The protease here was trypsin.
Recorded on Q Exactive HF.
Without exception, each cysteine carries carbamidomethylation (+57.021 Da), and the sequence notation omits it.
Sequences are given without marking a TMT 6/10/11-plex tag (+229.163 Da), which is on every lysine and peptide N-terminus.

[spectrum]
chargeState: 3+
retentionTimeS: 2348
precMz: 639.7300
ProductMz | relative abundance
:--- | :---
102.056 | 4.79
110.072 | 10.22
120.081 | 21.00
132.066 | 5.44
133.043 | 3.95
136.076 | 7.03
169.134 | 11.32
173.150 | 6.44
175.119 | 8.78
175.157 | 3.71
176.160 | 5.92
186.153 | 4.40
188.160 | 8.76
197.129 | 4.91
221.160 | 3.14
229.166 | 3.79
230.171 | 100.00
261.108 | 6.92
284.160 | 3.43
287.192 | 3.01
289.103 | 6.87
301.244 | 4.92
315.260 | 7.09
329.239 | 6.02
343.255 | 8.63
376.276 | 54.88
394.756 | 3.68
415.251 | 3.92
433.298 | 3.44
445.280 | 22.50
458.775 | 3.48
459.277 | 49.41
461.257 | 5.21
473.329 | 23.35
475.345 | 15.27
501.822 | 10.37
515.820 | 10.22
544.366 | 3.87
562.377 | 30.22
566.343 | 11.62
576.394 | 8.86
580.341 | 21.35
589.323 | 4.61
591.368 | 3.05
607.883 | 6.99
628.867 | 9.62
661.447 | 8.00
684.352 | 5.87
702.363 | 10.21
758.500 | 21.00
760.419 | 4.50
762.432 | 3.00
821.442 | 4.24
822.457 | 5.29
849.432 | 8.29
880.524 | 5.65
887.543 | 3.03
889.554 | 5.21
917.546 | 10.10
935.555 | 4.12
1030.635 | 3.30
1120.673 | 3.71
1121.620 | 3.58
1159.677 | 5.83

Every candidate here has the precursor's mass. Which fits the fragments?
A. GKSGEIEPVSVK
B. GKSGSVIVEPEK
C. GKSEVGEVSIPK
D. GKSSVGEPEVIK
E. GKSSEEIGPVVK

Option A. Matched b and y ions per candidate: 15 for A, 3 for B, 3 for C, 2 for D and 3 for E.

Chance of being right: 0.99
Annotated peaks: 230.171 tag ion | 376.276 y1 | 459.277 b5^2 | 562.377 y3 | 580.341 b7^2 | 758.500 y5 | 475.345 y2 | 515.820 b6^2 | 917.546 b5 | 628.867 b8^2 | 661.447 y4 | 1159.677 b7 | 889.554 a5 | 102.056 imm(E) | 544.366 y3-H2O | 394.756 b4^2 | 284.160 int. PVS | 1030.635 b6 | 887.543 y6 | 287.192 b1